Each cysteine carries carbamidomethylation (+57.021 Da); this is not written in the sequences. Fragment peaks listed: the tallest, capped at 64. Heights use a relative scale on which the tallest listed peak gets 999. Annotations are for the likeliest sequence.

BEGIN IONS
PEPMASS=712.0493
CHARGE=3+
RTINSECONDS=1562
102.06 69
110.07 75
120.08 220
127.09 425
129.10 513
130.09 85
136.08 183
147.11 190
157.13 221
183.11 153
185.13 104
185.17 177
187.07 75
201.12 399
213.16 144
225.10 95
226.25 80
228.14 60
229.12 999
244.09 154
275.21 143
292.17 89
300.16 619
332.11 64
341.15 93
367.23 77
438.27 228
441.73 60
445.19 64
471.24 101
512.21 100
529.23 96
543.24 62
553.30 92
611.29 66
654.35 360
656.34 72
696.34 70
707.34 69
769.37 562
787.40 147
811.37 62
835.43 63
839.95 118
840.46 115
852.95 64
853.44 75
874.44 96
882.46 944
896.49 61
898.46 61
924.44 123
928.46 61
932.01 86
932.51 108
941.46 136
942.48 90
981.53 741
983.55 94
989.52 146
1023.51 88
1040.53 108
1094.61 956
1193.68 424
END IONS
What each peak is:
147.11  y1 +K
275.21  y2 +K
438.27  y3 +Y
553.30  y4 +D
654.35  y5 +T
769.37  y6 +D
882.46  y7 +L
441.73  y7^2
981.53  y8 +V
1094.61  y9 +L
1193.68  y10 +V
229.12  b2 +ID
300.16  b3 +A
941.46  b8
471.24  b8^2
1040.53  b9 +V
129.10  y1-H2O
130.09  y1-NH3
852.95  y14-NH3^2
924.44  b8-NH3
1023.51  b9-NH3
839.95  b15-H2O^2
201.12  a2
157.13  internal-AL-CO
185.13  internal-AL
185.17  internal-VL-CO
187.07  internal-DA
213.16  internal-VL
228.14  internal-LN
244.09  internal-NE
292.17  internal-YK
332.11  internal-DTD
445.19  internal-LDTD
102.06  E immonium
136.08  Y immonium
Best hit: IDALNENK[Carbamyl]VLVLDTDYKK (85%)
Mods: carbamylation on K8
Precursor mass error: -2.7 ppm
Cleavages seen: 12 of 17
Neutral mass: 2133.126 Da
Residues the ladder does not order: I1-D2, L4-K8

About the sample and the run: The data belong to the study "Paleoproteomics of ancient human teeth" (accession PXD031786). Sample: Homo sapiens. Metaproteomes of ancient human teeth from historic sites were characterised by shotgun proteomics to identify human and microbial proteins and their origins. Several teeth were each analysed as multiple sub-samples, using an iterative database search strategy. Sample details: material: ancient tooth. The peptides come from proteins digested with trypsin. Source instrument: Orbitrap Exploris 480.